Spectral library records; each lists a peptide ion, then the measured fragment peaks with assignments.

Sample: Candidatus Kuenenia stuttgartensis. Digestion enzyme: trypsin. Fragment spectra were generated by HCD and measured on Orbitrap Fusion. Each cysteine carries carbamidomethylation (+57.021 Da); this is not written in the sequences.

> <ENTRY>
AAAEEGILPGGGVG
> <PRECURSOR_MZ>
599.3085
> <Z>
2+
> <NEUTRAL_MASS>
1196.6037
mass	Rel. Int.	ion
120.082	81
129.103	83
143.082	76	b2+
155.082	54
175.109	88	y2+
178.054	44
183.150	43
199.145	94
201.088	85
211.145	58
212.104	123	int PGG
214.120	83	b3+
221.130	213
243.147	58
244.131	68
249.125	54
260.126	67
263.141	211
269.126	330	int PGGG
271.142	72	y4-H2O+
276.020	42
282.183	63
300.193	167
316.116	46	int EEG
330.132	62	int AEE
340.200	302
343.163	66	b4+
357.252	70
368.195	347	int PGGGV
371.267	56
381.252	107	int GILP
382.210	56
399.262	357
424.221	58
443.227	999	y6+
453.285	96
458.191	53
468.284	997
472.206	42	b5+
481.280	75
486.295	405
500.238	51
511.217	44	b6-H2O+
513.270	53
529.228	173	b6+
540.269	42
553.265	46
556.312	456	y7+
571.276	106
581.369	240
597.291	81
614.318	148	a7+
624.303	74	b7-H2O+
642.313	295	b7+
684.360	69
697.383	46
727.402	77	a8+
737.387	51	b8-H2O+
755.398	206	b8+
796.451	46
801.459	48
910.432	53
948.528	101
1023.516	144	b12+
How sure: 0.99

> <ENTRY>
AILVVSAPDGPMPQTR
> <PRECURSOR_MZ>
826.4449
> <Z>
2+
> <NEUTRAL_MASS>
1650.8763
mass	Rel. Int.	ion
123.783	37
123.831	42
123.837	39
123.884	47
129.103	57
131.453	44
131.503	39
131.507	38
139.797	36
139.801	40
143.119	48
148.966	39
157.134	66	a2+
159.058	38
159.085	37
170.217	41
173.129	115
175.120	54	y1+
178.054	213
182.592	36
182.714	36
185.129	183	b2+
185.166	42	int LV-CO
201.124	86
210.026	444
211.779	38
213.161	51	int LV
229.026	40
229.120	37
248.509	37
248.518	37
256.203	99
270.587	35
270.598	38
284.198	75
295.744	39
298.214	396	b3+
325.189	64
369.288	92	a4+
383.267	60
397.282	227	b4+
420.273	72
424.258	35
438.273	163
499.743	57	y9++
501.281	76	y4+
520.331	96
537.342	148
684.376	109
726.454	69
729.370	41	y6+
786.397	614	y7+
839.539	138
933.971	56
998.477	999	y9+
1002.551	55
1069.515	244	y10+
1073.588	92
1111.642	74
1156.547	576	y11+
1186.671	40
1255.616	376	y12+
1354.685	76	y13+
1367.746	42
How sure: 0.99

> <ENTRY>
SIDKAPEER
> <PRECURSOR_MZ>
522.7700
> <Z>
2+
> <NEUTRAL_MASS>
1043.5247
mass	Rel. Int.	ion
120.082	162
129.103	280
136.077	240
147.114	102
159.078	60
160.044	327
166.999	126
167.021	88
169.015	68
173.130	328	a2+
173.472	123
175.120	182	y1+
178.054	999
182.204	60
195.952	65
196.146	69
197.130	239
200.104	75
201.125	79	b2+
203.068	93
207.114	219
210.027	856
211.317	61
212.042	119
214.156	100
226.120	89
228.563	59
229.095	105
244.131	94
249.161	117
262.058	214
276.020	520
277.156	63
278.035	59
283.146	280
294.030	90
294.183	105
301.060	76
304.163	109	y2+
311.141	122
360.180	87
422.714	72	y7++
426.201	99
429.771	65
455.082	107
465.228	80
465.289	99
473.093	115
497.239	114
514.266	77
515.285	73	b5+
516.259	130
530.260	338	y4+
601.298	256	y5+
621.298	359
625.298	142
652.309	115
719.352	579
729.392	144	y6+
730.439	135
734.383	287
812.340	232
818.421	273
844.421	361	y7+
How sure: 0.99

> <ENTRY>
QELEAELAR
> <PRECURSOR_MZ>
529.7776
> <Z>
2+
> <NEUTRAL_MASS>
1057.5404
mass	Rel. Int.	ion
129.067	34
129.103	87
130.087	39
136.077	72
143.119	62
147.114	88
157.135	292	int LA-CO
158.093	33	y1-NH3+
175.120	168	y1+
185.130	96	int LA
195.078	69
204.136	114
212.104	206
213.088	80
215.140	74	int EL-CO
229.131	37	y2-NH3+
230.115	142	a2+
240.099	261	b2-H2O+
241.083	103	b2-NH3+
243.135	164	int EL
246.158	123	y2+
246.183	35
258.110	138	b2+
314.173	48	int LEA
323.173	86
326.173	61
341.184	81
351.168	28
353.184	86	b3-H2O+
354.168	153	b3-NH3+
359.242	228	y3+
359.267	37
368.195	33
369.179	69
371.195	46	b3+
376.185	107
482.227	57	b4-H2O+
482.263	28
483.212	55	b4-NH3+
488.286	291	y4+
489.270	88
511.770	85
511.789	36
514.267	30
520.775	999	parent-H2O++
524.250	33
552.318	39
559.323	894	y5+
560.307	206
637.334	28
670.356	181	y6-H2O+
673.392	178
682.309	59	b6-H2O+
688.367	719	y6+
751.378	34
772.461	48
795.393	35	b7-H2O+
801.452	814	y7+
816.506	30
837.452	34
872.525	105
873.529	206
912.483	31	y8-H2O+
930.492	113	y8+
How sure: 0.99

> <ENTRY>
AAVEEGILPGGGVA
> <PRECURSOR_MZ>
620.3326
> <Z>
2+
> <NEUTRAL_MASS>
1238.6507
mass	Rel. Int.	ion
129.103	69
130.997	61
139.284	63
169.630	76
173.472	132
178.054	146
183.150	130
189.124	97	y2+
195.689	61
195.694	66
197.130	81
210.027	73
211.146	133
212.104	145	int PGG
213.088	291
229.119	61
230.078	265
242.151	100	b3+
269.126	394	int PGGG
271.141	94	int GGGV
294.759	62
295.167	99
300.157	67	int AVE
315.168	105
316.115	67	int EEG
326.173	272
340.199	400
343.163	126
368.195	422	int PGGGV
371.194	89	b4+
376.152	204
378.168	303
382.210	85
383.194	66
429.200	80	int AVEE
453.285	107
457.243	999	y6+
461.242	271
481.279	102
482.226	69	b5-H2O+
489.237	244
500.238	68	b5+
507.247	494
516.296	192
530.307	99
557.258	211	b6+
570.327	462	y7+
571.275	84
603.328	261
625.322	90
642.349	139	a7+
643.391	97
652.333	69	b7-H2O+
670.344	355	b7+
712.393	63
742.461	125
751.438	63
755.434	80	a8+
766.392	478
783.429	250	b8+
864.521	88
897.434	363
938.462	63
1051.547	109	b12+
How sure: 0.99

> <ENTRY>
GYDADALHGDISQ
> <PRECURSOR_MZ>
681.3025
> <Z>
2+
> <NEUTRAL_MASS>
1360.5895
mass	Rel. Int.	ion
129.103	196
130.051	281	y1-NH3+
136.076	369	immonium Y
147.077	530	y1+
147.114	66
155.083	94
175.120	51
178.054	201
187.072	52	int DA
193.098	999	a2+
198.125	60
199.073	70
201.125	280	int IS
210.026	102
216.099	91	y2-H2O+
216.135	298
217.083	211	y2-NH3+
221.093	277	b2+
229.120	126	int DI
234.110	568	y2+
239.096	72
244.131	140
279.099	61	int YD
310.116	100	int HGD
336.121	327	b3+
344.147	73
423.201	120	int LHGD
466.722	57
492.223	64
494.239	62
510.234	70
609.267	66
623.281	83
628.835	49
635.267	89
656.304	203	y6+
706.309	50	b7+
722.350	66
743.306	75
769.389	69	y7+
795.331	156
815.372	61	a8+
835.383	87
840.425	114	y8+
843.367	135	b8+
856.530	58
872.350	68
880.421	61
908.416	131
932.437	342
955.453	191	y9+
977.437	75
995.448	55
1015.417	431	b10+
1019.419	144
1019.471	99
1026.490	175	y10+
1100.507	106	a11+
1118.487	232
1128.501	240	b11+
1134.496	107
1141.518	286	y11+
1197.523	146	b12-H2O+
1215.533	104	b12+
How sure: 0.99